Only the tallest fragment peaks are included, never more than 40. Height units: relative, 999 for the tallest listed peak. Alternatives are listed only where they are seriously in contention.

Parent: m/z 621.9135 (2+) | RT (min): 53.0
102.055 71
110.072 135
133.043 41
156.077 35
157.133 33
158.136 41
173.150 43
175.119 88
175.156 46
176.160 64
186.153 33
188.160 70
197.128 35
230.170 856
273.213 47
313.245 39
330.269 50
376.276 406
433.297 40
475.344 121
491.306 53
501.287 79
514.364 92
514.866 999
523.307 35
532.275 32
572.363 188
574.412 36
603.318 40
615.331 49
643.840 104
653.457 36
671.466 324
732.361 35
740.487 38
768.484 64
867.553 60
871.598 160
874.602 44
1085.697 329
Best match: VDK[+229.1629]PVVK[+229.1629], 0.99
Modified residues: a TMT 6/10/11-plex tag on K3 and a TMT 6/10/11-plex tag on K7
Elemental formula: C52[13C]8H105N11[15N]2O14
Mass error: +0.9 ppm
Matched intensity: 62%
Neutral mass: 1241.812 Da
Explained peaks:
ion	m/z
int. PV	197.128
whole tag	230.170
y1	376.276
y2	475.344
y5^2+	514.866
b3	572.363
y3	574.412
y4-H2O	653.457
y4	671.466
a5	740.487
b5	768.484
b6	867.553

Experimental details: Sample organism: Canis lupus familiaris. Sample details: material: cerebrospinal fluid. The proteins underwent trypsin digestion. What were the spectra measured on? Q Exactive Plus.